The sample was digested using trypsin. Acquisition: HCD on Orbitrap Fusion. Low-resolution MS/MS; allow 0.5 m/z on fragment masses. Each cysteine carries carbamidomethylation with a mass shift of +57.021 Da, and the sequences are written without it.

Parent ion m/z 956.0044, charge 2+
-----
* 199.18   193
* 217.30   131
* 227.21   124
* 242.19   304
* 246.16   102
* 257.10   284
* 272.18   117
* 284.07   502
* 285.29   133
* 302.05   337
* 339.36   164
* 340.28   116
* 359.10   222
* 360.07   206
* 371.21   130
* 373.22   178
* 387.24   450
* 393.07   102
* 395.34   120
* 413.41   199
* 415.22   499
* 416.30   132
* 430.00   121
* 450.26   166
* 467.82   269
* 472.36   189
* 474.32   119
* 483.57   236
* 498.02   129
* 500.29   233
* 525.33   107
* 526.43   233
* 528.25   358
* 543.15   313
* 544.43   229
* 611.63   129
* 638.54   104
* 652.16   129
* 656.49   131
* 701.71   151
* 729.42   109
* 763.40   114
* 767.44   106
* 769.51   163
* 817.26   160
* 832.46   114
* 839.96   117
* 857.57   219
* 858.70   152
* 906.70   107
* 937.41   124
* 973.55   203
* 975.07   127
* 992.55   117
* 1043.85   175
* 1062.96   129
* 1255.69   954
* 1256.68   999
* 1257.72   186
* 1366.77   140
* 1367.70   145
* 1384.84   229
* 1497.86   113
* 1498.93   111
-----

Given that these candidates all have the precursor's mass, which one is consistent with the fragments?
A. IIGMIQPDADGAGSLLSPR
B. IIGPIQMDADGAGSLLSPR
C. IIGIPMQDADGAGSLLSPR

A, sequence IIGMIQPDADGAGSLLSPR. Count of matched b and y ions: 12 for A, 8 for B and 8 for C.

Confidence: 99%
What each peak is: 272.18 y2, 359.10 y3, 472.36 y4, 729.42 y7, 857.57 y9, 1255.69 y13, 227.21 b2, 284.07 b3, 415.22 b4, 528.25 b5, 656.49 b6, 638.54 b6-H2O, 199.18 a2, 387.24 a4, 500.29 a5, 416.30 b4 13C, 858.70 y9 13C